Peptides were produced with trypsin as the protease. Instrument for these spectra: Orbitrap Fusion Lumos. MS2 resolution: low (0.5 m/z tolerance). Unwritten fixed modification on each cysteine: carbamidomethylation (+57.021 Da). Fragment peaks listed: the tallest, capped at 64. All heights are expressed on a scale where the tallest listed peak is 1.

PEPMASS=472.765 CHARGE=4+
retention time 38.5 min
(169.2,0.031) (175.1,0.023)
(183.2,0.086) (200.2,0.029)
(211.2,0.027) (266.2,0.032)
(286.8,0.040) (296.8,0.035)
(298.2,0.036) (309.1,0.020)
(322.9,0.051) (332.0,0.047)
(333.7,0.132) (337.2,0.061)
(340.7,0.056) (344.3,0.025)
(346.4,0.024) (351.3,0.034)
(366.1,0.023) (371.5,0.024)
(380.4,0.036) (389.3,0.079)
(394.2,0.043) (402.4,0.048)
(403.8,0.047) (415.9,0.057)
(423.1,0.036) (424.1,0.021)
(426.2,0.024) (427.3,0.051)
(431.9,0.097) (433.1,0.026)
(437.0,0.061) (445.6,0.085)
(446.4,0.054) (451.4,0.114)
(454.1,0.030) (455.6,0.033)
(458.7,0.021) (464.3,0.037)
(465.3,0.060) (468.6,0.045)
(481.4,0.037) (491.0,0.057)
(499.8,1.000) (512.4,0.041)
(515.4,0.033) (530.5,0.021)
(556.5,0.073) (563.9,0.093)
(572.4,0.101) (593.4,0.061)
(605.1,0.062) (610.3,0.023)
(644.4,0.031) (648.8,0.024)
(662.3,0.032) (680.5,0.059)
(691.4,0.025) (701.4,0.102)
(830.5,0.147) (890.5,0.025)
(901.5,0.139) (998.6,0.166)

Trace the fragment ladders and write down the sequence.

Given a precursor m/z of 472.765 and a charge of 4+, the neutral mass equals 1887.031 Da.

y-ion ladder, read starting at the C-terminus, from H2O plus a proton (19.018):
y1 175.1: +156.1 = R
y3 402.4: +227.3 = a mass that would fit A + R, or K/Q + V, or L/I + N
y4 515.4: +113.0 = L/I
y5 572.4: +57.0 = G
y6 701.4: +129.0 = E
y7 830.5: +129.1 = E
y8 901.5: +71.0 = A
y9 998.6: +97.1 = P
Spacing between the final y ion and MH+: 889.4 = an unread stretch

In the b series, reading runs from the N-terminus and begins at a proton (1.007):
b2 200.2: +199.2 = a mass that would fit A + K/Q
b3 337.2: +137.0 = H
b4 465.3: +128.1 = K/Q
b5 593.4: +128.1 = K/Q
b6 680.5: +87.1 = S
b8 890.5: +210.0 = a mass that would fit L/I + P

Combined: [199.2]H(K/Q)(K/Q)S[210.0]PAEEGL[227.3]R. These steps give only the mass of each gap. I and L are not distinguished.

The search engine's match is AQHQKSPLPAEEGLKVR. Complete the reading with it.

199.2: AQ, 199.096 by calculation
210.0: PL, 210.137 by calculation
227.3: KV, 227.163 by calculation
Peptide mass: 1887.033 Da (calculated).

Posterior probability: 0.99
Ions assigned: 175.1 (y_1), 183.2 (b_2-NH3), 200.2 (b_2), 309.1 (a_3), 333.7 (y_9³⁺), 337.2 (b_3), 402.4 (y_3), 445.6 (b_8²⁺), 451.4 (y_8²⁺), 465.3 (b_4), 499.8 (y_9²⁺), 515.4 (y_4), 556.5 (y_10²⁺), 563.9 (y_15³⁺), 572.4 (y_5), 593.4 (b_5), 605.1 (y_11²⁺), 680.5 (b_6), 701.4 (y_6), 830.5 (y_7), 890.5 (b_8), 901.5 (y_8), 998.6 (y_9)